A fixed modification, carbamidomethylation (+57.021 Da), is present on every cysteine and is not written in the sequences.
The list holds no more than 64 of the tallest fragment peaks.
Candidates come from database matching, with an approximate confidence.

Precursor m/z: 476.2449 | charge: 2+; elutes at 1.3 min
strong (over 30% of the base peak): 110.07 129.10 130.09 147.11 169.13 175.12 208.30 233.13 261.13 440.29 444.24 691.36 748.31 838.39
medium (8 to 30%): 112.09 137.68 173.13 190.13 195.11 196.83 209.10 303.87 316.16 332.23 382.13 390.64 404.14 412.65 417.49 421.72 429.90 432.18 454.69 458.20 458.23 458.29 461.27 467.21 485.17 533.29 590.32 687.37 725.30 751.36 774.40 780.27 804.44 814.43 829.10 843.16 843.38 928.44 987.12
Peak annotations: 147.11 = y(1)+; 332.23 = y(3)+; 461.27 = y(4)+; 590.32 = y(5)+; 691.36 = y(6)+; 804.44 = y(7)+; 261.13 = b(2)+; 129.10 = y(1)-H2O+; 130.09 = y(1)-NH3+; 444.24 = y(4)-NH3+; 233.13 = a(2)+
Top candidate: M[Oxidation]LTEQ[Deamidated]GKK
Assignment confidence: 0.95
Modified residues: oxidation on M1 and deamidation on Q5 | Molecular formula: C39H70N10O15S | Calculated monoisotopic mass: 950.4743 Da | Error: +1.0 ppm | Cleavages seen: 6 of 7 | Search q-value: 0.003

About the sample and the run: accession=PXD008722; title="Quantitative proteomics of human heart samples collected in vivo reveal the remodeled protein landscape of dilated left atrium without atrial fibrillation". The sample material stems from Homo sapiens. Sample conditions: material: right atrium biopsy; clinical group: mitral valve regurgitation; fraction: 10. Proteins were subjected to digestion with trypsin. How were the spectra acquired? On Q Exactive, using HCD.